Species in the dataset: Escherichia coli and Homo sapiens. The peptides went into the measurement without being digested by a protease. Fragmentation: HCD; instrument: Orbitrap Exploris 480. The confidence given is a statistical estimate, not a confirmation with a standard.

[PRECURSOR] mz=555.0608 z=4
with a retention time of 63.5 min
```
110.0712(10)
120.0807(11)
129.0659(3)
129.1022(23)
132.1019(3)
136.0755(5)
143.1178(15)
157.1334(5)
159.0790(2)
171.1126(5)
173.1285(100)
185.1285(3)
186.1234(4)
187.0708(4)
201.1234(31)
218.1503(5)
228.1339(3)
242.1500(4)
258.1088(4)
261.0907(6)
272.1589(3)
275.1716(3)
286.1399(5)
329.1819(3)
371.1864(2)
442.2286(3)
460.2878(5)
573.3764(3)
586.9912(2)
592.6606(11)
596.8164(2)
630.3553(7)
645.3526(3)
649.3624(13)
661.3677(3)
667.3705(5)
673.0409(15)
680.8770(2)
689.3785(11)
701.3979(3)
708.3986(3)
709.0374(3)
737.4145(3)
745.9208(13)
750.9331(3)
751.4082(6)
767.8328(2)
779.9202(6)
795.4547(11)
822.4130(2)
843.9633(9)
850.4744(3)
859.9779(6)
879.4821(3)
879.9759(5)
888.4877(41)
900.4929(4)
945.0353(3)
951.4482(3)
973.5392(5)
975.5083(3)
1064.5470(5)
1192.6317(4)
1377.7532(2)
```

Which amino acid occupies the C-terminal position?
Alanine, A.

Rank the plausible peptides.
SLAGIGEVLGKKLEERGFDKA
How sure: high
Lower-ranked matches: none found

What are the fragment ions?
173.13 a2+
888.49 y16++
201.12 b2+
673.04 y19+++
143.12 int. GI-CO
745.92 y13++
649.36 y18+++
120.08 immonium F
689.38 y12++
795.45 y14++
592.66 y16+++
630.36 y17+++
859.98 y15++
286.14 int. GEV
973.54 y18++
171.11 int. GI
879.98 y16-NH3++
218.15 y2+
1064.55 y9+
157.13 int. LA-CO
667.37 b19+++
187.07 int. GE
1192.63 y10+
186.12 int. GK
242.15 int. LAG
951.45 y8+
945.04 y17++
272.16 b3+
329.18 b4+
129.07 int. AG
228.13 int. GIG
737.41 y13-NH3++
185.13 int. LA
822.41 y7+
1377.75 y12+
596.82 y10++

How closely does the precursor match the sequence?
Calculation gives m/z 555.0614, hence an error of -1.1 ppm.

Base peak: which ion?
Identity of m/z 173.1285: a2+ - the first 2 residues (SL), charge 1+, minus CO.